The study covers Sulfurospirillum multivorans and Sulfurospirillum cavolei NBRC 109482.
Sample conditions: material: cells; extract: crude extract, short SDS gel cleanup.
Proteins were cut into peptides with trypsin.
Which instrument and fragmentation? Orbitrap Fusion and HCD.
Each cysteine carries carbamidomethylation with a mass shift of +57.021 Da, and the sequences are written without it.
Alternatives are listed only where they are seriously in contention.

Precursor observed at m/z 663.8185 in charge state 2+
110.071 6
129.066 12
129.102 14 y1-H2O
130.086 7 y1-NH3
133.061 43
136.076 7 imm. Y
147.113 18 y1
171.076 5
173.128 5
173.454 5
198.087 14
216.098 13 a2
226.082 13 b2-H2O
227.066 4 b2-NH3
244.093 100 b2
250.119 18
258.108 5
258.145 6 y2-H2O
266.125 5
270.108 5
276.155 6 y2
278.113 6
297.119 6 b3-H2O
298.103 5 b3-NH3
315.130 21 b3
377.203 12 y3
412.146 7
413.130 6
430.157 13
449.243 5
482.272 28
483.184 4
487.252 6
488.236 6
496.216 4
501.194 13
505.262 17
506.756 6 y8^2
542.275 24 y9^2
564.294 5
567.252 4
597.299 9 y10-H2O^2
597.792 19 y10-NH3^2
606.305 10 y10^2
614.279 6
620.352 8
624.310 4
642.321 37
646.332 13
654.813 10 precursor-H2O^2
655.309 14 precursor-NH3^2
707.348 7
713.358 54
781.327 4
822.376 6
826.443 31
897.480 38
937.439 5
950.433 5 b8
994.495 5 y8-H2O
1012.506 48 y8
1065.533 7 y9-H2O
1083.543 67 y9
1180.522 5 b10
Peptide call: DQAMYDLLTEK (prob. 75%)
Precursor neutral mass: 1325.622 Da